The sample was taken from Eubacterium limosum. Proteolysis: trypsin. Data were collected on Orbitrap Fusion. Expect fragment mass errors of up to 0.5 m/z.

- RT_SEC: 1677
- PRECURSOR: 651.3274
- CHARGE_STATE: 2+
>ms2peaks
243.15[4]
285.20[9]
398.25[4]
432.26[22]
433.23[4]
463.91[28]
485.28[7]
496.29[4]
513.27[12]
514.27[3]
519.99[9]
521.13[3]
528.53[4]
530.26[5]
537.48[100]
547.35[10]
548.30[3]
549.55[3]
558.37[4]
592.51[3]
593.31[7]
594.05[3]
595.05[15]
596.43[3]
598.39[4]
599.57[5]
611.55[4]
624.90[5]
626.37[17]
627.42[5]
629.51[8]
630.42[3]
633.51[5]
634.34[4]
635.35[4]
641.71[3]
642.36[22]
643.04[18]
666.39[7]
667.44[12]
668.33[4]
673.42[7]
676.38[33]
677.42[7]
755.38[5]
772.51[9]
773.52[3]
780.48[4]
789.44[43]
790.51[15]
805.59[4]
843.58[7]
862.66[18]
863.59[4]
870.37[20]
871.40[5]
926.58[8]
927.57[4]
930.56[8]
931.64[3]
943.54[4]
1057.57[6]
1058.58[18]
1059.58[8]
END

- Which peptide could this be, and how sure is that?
  IDFHLEDSIGR
Match probability: 99%

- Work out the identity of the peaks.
  432.26 y4, 547.35 y5, 676.38 y6, 789.44 y7, 926.58 y8, 463.91 y8^2, 537.48 y9^2, 595.05 y10^2, 513.27 b4, 626.37 b5, 755.38 b6, 870.37 b7, 530.26 y5-NH3, 485.28 a4, 598.39 a5, 642.36 precursor-H2O^2, 433.23 y4 13C, 514.27 b4 13C, 548.30 y5 13C, 627.42 b5 13C, 677.42 y6 13C, 790.51 y7 13C, 871.40 b7 13C, 927.57 y8 13C

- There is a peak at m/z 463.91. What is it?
  Identity of m/z 463.91: y8^2 - the last 8 residues (HLEDSIGR), charge 2+.